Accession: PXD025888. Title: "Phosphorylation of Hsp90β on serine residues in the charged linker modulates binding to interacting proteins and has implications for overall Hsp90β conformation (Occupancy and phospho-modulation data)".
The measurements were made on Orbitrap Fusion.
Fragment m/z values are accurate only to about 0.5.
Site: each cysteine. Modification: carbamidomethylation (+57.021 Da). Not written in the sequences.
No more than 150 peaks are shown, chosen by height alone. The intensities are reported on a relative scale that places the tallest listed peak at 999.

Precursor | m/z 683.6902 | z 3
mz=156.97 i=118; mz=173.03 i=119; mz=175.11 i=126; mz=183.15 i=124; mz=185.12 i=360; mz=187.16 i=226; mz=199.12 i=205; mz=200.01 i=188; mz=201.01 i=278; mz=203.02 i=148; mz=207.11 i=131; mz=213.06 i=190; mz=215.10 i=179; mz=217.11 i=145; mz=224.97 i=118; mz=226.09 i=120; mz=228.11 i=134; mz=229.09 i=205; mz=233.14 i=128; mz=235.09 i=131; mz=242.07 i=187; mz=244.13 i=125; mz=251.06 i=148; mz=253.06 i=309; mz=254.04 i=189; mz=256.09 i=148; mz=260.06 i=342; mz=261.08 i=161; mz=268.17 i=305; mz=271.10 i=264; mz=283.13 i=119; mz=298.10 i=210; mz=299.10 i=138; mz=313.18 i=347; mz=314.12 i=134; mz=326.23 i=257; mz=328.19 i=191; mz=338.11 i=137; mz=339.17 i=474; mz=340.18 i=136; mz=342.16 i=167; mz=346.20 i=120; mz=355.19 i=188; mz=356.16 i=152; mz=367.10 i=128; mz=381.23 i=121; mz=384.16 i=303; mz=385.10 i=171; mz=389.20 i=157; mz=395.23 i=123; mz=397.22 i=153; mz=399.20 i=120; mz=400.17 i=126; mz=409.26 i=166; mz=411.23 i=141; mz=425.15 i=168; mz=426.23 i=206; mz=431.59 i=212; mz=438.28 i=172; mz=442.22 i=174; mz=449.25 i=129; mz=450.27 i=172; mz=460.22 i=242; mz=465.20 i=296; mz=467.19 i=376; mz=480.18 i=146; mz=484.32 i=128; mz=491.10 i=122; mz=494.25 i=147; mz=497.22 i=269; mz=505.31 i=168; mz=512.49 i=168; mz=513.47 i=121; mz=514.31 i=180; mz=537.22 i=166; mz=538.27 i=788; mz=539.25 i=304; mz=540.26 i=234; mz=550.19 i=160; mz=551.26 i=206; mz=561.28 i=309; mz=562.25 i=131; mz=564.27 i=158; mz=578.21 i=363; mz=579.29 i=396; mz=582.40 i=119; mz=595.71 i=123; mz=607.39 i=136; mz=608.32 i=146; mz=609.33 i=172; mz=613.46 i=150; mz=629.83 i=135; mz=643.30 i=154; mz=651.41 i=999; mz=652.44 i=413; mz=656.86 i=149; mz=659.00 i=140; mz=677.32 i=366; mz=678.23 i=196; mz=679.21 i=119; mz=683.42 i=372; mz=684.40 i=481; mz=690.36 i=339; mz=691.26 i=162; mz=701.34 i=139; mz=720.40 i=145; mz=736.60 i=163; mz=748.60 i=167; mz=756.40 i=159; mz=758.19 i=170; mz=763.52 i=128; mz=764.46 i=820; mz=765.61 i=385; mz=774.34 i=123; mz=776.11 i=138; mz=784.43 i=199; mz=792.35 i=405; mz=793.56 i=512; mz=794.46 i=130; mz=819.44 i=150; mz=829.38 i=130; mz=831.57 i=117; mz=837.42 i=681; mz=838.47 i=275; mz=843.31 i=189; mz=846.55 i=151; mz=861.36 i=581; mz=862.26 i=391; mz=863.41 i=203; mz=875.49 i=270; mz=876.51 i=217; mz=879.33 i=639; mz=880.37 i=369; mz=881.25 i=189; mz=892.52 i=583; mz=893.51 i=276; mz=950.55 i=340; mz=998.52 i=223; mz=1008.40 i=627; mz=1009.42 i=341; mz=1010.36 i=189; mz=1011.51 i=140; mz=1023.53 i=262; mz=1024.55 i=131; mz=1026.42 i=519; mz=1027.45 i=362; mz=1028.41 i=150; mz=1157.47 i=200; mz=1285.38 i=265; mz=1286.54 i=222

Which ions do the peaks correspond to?
b(2) at 253.06; y(2) at 268.17; y(3) at 339.17; y(4)-H2O at 449.25; y(4)-NH3 at 450.27; b(4) at 465.20; y(4) at 467.19; y(9)++ at 512.49; y(5) at 538.27; y(5) M+1 at 539.25; b(5) at 578.21; b(10)++ at 579.29; b(11)++ at 643.30; y(6) at 651.41; y(6) M+1 at 652.44; b(6) at 677.32; b(6) M+1 at 678.23; y(13)++ at 736.60; b(13)++ at 756.40; y(7) at 764.46; y(7) M+1 at 765.61; b(7)-H2O at 774.34; b(7) at 792.35; b(8)-H2O at 861.36; b(8)-H2O M+1 at 862.26; y(8)-NH3 at 875.49; b(8) at 879.33; b(8) M+1 at 880.37; y(8) at 892.52; y(8) M+1 at 893.51; y(9) at 1023.53; y(9) M+1 at 1024.55; b(9) at 1026.42; b(9) M+1 at 1027.45; b(10) at 1157.47

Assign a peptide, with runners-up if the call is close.
* DHPDIVDSFMQLLAQALK[+8.0142]: firm

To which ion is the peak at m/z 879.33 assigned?
The signal at m/z 879.33 corresponds to b(8), namely the first 8 residues (DHPDIVDS), charge 1+.

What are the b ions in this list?
b2, b4, b5, b6, b7, b8, b9, b10, b11 and b13.